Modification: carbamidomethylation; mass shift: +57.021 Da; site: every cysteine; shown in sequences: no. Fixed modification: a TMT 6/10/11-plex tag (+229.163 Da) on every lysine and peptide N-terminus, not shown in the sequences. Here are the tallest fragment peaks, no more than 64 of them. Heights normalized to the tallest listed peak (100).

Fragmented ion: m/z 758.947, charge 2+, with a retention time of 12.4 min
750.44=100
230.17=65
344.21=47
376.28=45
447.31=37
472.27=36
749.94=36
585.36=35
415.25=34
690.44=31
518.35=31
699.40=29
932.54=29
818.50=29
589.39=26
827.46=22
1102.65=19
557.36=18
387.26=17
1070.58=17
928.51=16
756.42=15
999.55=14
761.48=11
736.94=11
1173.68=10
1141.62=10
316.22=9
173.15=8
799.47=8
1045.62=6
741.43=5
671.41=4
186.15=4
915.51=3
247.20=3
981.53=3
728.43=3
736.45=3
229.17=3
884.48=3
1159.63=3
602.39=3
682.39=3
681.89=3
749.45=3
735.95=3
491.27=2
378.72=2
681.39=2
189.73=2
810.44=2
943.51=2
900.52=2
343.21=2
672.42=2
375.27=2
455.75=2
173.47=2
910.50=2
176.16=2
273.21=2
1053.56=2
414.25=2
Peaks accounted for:
y1: 376.28
y2: 447.31
y3: 518.35
y4: 589.39
y5: 690.44
y6: 761.48
y7: 818.50
y8: 932.54
y9: 1045.62
y10: 1102.65
y11: 1173.68
b1: 344.21
b2: 415.25
b3: 472.27
b4: 585.36
b5: 699.40
b6: 756.42
b7: 827.46
b8: 928.51
b9: 999.55
b10: 1070.58
b11: 1141.62
y5-H2O: 672.42
y8-NH3: 915.51
b5-H2O: 681.39
b7-NH3: 810.44
b8-H2O: 910.50
b9-H2O: 981.53
b10-NH3: 1053.56
a1: 316.22
a2: 387.26
a4: 557.36
a5: 671.41
a6: 728.43
a7: 799.47
a8: 900.52
parent-H2O²⁺: 749.94
parent-NH3²⁺: 750.44
whole tag: 230.17
Plausible peptides:
* NAGLNGATAAAK, secure
Mods: only the fixed ones | Chemical formula: C59[13C]8H115N17[15N]2O20 | Calculated mass: 1515.8775 Da | Explained intensity: 91% | Bonds covered: 11 of 11 | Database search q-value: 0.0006 | Order not fixed by the main ion series: none

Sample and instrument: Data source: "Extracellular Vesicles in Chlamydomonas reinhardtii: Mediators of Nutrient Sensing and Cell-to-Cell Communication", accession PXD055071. Biological source: Chlamydomonas reinhardtii. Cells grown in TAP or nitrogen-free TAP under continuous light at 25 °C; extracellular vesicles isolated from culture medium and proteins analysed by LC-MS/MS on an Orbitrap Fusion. The peptides result from digestion with trypsin. Tandem mass spectra were obtained on Orbitrap Fusion by means of HCD fragmentation.